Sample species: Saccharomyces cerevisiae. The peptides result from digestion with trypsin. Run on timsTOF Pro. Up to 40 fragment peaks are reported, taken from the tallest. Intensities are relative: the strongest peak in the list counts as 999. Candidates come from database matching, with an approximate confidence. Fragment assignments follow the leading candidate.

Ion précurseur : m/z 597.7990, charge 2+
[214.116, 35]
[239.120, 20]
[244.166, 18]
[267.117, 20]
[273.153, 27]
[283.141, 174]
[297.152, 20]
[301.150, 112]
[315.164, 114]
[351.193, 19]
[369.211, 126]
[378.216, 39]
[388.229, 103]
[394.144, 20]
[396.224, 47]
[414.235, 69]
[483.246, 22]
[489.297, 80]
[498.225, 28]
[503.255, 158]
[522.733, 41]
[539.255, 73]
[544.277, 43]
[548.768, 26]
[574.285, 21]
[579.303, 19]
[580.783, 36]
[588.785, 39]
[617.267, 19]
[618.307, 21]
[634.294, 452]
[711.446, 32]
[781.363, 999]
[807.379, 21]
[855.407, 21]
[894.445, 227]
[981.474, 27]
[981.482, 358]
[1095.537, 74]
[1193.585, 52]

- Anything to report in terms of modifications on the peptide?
  No, none to report.

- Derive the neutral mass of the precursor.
  A neutral mass of 1193.583 Da follows from (m/z − 1.00728) × 2.

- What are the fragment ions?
  388.229 (y3 +NVR), 503.255 (y4 +D), 634.294 (y5 +M), 781.363 (y6 +F), 894.445 (y7 +L), 981.482 (y8 +S), 214.116 (b2 +VN), 301.150 (b3 +S), 414.235 (b4 +L), 807.379 (b7 +FMD), 617.267 (y5-NH3), 539.255 (y9-H2O++), 283.141 (b3-H2O), 396.224 (b4-H2O), 544.277 (b5-NH3), 273.153 (a3), 588.785 (p-H2O++), 297.152 (internal NSL-H2O), 315.164 (internal NSL), 394.144 (internal FMD)

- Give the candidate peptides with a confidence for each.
  VNSLFMDNVR
P(correct): 99%

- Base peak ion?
  Peak at m/z 781.363, assigned y6: the last 6 residues (FMDNVR), charge 1+.

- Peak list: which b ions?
  b2, b3, b4 and b7.

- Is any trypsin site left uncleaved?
  None.

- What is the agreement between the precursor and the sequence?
  Since the calculated m/z is 597.8004, the error works out to -2.4 ppm.